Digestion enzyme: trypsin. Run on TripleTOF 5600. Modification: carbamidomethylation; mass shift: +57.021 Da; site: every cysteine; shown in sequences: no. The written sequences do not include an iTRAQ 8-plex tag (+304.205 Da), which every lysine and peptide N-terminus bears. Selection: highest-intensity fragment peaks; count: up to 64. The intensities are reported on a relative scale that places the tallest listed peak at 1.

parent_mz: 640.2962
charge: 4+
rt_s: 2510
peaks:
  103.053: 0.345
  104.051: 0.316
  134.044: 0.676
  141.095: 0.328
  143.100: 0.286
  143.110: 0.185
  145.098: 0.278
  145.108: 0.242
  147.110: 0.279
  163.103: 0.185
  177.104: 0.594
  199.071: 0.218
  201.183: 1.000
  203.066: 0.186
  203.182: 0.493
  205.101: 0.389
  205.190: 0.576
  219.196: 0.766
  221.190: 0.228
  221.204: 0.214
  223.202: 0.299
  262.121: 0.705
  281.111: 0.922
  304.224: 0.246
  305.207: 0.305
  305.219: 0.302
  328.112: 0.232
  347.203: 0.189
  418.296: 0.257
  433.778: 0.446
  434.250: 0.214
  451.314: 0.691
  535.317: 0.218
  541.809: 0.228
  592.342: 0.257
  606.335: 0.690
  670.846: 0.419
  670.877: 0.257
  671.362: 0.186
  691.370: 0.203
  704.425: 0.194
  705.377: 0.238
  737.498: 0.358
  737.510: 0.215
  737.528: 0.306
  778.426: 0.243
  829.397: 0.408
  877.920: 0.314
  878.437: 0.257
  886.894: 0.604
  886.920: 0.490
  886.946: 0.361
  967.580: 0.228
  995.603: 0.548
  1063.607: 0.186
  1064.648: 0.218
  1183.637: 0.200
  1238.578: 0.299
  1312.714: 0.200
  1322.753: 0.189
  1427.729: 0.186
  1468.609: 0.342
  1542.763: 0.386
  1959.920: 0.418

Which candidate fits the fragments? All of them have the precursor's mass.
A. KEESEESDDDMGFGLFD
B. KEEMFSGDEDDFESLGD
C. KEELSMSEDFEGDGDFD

Answer: A

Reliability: 0.99
Annotation: 134.044: y1, 281.111: y2, 737.510: b1, 433.778: b2(2+), 995.603: b3, 541.809: b4(2+), 606.335: b5(2+), 670.846: b6(2+), 1427.729: b7, 1542.763: b8, 829.397: b9(2+), 886.920: b10(2+), 705.377: b7-H2O(2+), 104.051: imm M